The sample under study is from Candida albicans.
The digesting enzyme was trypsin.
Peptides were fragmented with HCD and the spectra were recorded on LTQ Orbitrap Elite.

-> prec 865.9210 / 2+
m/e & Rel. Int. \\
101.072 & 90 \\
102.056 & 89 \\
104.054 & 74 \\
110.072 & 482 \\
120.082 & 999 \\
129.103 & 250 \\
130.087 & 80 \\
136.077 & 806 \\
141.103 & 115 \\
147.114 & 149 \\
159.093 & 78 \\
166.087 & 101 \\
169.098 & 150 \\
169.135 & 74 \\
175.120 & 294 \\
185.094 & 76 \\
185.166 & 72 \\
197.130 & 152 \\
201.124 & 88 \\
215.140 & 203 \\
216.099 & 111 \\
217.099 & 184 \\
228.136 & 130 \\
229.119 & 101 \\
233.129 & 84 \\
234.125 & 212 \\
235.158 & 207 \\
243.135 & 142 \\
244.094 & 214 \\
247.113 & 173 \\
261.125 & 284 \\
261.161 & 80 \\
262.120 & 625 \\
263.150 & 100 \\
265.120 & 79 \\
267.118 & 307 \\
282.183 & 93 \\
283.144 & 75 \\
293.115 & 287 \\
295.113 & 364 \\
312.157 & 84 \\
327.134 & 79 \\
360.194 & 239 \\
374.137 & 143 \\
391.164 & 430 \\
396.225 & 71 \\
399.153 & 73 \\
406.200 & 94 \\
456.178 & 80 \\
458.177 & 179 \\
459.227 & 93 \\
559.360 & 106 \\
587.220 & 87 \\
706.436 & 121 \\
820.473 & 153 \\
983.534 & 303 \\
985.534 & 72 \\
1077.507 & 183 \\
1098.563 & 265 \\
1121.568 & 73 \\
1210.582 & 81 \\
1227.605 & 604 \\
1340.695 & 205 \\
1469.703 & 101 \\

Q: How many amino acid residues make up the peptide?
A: 14 residues in total.

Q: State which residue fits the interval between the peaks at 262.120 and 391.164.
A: The gap is 129.044, which matches glutamate (E), residue mass 129.043.

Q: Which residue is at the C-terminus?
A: R = arginine.

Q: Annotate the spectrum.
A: 175.120 = y1, 559.360 = y5, 706.436 = y6, 820.473 = y7, 983.534 = y8, 1098.563 = y9, 1227.605 = y10, 1340.695 = y11, 262.120 = b2, 391.164 = b3, 1210.582 = y10-NH3, 374.137 = b3-NH3, 234.125 = a2, 197.130 = TL-H2O internal, 215.140 = TL internal, 216.099 = NE-CO internal, 243.135 = EI internal, 244.094 = NE internal, 102.056 = immonium E, 120.082 = immonium F, 136.077 = immonium Y

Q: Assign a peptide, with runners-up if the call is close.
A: FNEIEDYNFGTLLR
Match confidence: 0.90

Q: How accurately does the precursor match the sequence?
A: Error in ppm: -2.1 (calculated m/z 865.9229).

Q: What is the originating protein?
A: Protein PBDC1 homolog (CAALFM_CR09240CA, A0A1D8PTY0), residues 94 to 107.

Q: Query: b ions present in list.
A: b2 and b3.